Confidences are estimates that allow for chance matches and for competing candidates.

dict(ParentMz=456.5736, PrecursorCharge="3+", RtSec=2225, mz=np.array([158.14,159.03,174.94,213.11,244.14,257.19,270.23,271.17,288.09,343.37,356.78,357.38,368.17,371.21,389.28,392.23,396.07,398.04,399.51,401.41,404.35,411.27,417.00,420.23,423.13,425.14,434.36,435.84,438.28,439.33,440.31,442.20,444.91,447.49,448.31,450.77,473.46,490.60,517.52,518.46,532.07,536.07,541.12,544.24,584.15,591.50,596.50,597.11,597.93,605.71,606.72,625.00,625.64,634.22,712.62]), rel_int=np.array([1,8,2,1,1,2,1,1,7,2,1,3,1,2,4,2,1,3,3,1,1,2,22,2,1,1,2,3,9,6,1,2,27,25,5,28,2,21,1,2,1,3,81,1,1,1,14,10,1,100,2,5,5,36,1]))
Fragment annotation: y6++ at 417.00 | y7++ +F at 490.60 | y8++ +T at 541.12 | y9++ +E at 605.71 | y10++ +G at 634.22 | b2+ +TG at 159.03 | b3+ +E at 288.09 | b4+ +T at 389.28 | b5+ +F at 536.07 | y9-H2O++ at 596.50 | b10++ or y9-NH3++ at 597.11 | prec-H2O+++ at 450.77
Possible identities:
  TGETFPQYLRR (0.99)
Mods: none
Precursor error: -0.3 ppm
Bonds covered: 5 of 10
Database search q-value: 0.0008
Source protein: Fructose-bisphosphate aldolase, glycosomal (ALD, P07752)
Taxon: Trypanosoma brucei
Observed mass: 1366.699 Da

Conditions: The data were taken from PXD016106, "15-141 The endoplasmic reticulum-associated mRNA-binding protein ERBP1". Origin (species): Trypanosoma brucei. For digestion, trypsin was used. Instrument: LTQ Orbitrap; fragmentation: CID. Fragment m/z values are accurate only to about 0.5.